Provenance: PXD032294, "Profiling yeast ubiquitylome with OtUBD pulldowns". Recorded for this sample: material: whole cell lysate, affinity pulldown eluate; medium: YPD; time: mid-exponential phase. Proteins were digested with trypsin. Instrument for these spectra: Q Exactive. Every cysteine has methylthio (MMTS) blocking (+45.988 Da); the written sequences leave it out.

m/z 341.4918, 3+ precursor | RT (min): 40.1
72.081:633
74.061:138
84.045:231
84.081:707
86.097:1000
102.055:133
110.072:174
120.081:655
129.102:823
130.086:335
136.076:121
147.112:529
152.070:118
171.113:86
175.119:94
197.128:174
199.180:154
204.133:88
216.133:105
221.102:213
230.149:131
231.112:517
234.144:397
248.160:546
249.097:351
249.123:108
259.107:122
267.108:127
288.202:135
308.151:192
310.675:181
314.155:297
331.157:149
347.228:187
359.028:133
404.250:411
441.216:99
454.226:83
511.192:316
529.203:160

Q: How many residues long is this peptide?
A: It has 8 residues.

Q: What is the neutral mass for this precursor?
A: Take the m/z, subtract 1.00728, multiply what remains by 3, and you get 1021.454 Da.

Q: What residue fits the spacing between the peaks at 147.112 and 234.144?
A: Taking the difference yields 87.032, in agreement with serine (S), residue mass 87.032.

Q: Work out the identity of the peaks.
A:
* 74.061 = y(1)++
* 84.045 = immonium E-H2O
* 84.081 = immonium K-NH3
* 86.097 = immonium L/I
* 102.055 = a(1)+
* 110.072 = immonium H
* 120.081 = immonium F
* 129.102 = y(1)-H2O+
* 130.086 = y(1)-NH3+
* 147.112 = y(1)+
* 216.133 = y(2)-H2O+
* 234.144 = y(2)+
* 249.097 = b(2)-H2O+
* 267.108 = b(2)+
* 347.228 = y(3)+
* 511.192 = b(4)-H2O+
* 529.203 = b(4)+

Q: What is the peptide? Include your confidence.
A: EHFDM[Oxidation]LSK
P(correct): 99%
Lower-ranked matches: none

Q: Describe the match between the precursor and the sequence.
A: Theory gives m/z 341.4919; the error is then -0.3 ppm.

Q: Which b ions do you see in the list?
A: b2 and b4.

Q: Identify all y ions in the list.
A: y1, y2 and y3.

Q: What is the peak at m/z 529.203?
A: At m/z 529.203: b(4)+, corresponding to the first 4 residues (EHFD), charge 1+.